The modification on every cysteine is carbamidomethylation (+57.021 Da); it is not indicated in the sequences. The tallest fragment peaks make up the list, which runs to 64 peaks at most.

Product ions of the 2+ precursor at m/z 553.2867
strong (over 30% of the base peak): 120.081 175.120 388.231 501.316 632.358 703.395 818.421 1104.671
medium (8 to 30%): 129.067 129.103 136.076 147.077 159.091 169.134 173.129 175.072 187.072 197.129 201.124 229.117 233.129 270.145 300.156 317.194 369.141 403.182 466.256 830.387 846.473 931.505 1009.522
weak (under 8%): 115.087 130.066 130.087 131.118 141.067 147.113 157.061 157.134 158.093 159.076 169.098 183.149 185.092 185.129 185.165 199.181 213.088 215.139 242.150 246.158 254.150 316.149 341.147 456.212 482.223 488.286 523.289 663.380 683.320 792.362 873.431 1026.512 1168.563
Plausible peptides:
  SSLDAMLAAAR: 99%
Calculated monoisotopic mass: 1104.5597 Da | Precursor mass error: -0.8 ppm | Share of listed intensity explained: 61% | Bond coverage: 9 of 10 | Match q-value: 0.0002 | Protein: Methylmalonyl-CoA mutase (scpA2, A0ABY3YYR0) | Taxon: Streptomyces rimosus
Identified fragments: 175.12 -> y1; 246.16 -> y2; 317.19 -> y3; 388.23 -> y4; 501.32 -> y5; 632.36 -> y6; 703.40 -> y7; 818.42 -> y8; 931.51 -> y9; 466.26 -> y9^2+; 175.07 -> b2; 403.18 -> b4; 158.09 -> y1-NH3; 157.06 -> b2-H2O; 270.15 -> b3-H2O; 456.21 -> b5-H2O; 147.08 -> a2; 157.13 -> internal LA-CO; 159.08 -> internal DA-CO; 173.13 -> internal SL-CO; 185.13 -> internal LA; 187.07 -> internal DA; 201.12 -> internal SL; 229.12 -> internal LD; 300.16 -> internal LDA; 316.15 -> internal SLD

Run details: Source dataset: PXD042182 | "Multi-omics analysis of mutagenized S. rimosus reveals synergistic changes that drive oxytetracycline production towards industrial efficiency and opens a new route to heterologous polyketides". Species: Streptomyces rimosus subsp. rimosus. Sample conditions: material: cells. Protease: trypsin. Instrument | Q Exactive HF. Where isotope peaks gave a fragment's charge, it was converted to its singly charged m/z.